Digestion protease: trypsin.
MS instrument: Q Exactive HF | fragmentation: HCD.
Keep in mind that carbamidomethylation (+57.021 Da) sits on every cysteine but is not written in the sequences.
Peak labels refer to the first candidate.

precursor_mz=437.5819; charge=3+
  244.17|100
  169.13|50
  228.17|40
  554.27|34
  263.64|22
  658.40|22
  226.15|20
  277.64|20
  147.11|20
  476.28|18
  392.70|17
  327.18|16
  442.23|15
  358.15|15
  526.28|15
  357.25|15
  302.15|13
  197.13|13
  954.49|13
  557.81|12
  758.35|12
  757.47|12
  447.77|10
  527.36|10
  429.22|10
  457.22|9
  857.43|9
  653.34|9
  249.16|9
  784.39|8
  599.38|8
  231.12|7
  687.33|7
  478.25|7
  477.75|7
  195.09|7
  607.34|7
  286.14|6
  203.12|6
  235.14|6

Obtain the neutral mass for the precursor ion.
1309.724 Da. Working: subtract the proton mass 1.00728 from the m/z, then multiply by 3.

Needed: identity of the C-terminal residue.
Lysine, i.e. K.

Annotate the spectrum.
147.11 → y1
244.17 → y2
357.25 → y3
527.36 → y5
658.40 → y6
757.47 → y7
447.77 → y8^2+
476.28 → y9^2+
557.81 → y10^2+
607.34 → y11^2+
197.13 → b2
554.27 → b5
277.64 → b5^2+
653.34 → b6
327.18 → b6^2+
784.39 → b7
392.70 → b7^2+
442.23 → b8^2+
954.49 → b9
477.75 → b9^2+
226.15 → y2-H2O
169.13 → a2
526.28 → a5
195.09 → int GH
203.12 → int VM-CO
231.12 → int VM
302.15 → int MVA
358.15 → int YGH
457.22 → int VYGH
478.25 → b9^2+ isotope

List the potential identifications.
PVYGHVMVALPK, 0.99

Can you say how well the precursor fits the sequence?
Referenced to the computed m/z of 437.5812, the error is +1.7 ppm.

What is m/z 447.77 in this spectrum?
The peak at m/z 447.77 is assigned to y8^2+, which represents the last 8 residues (HVMVALPK), charge 2+.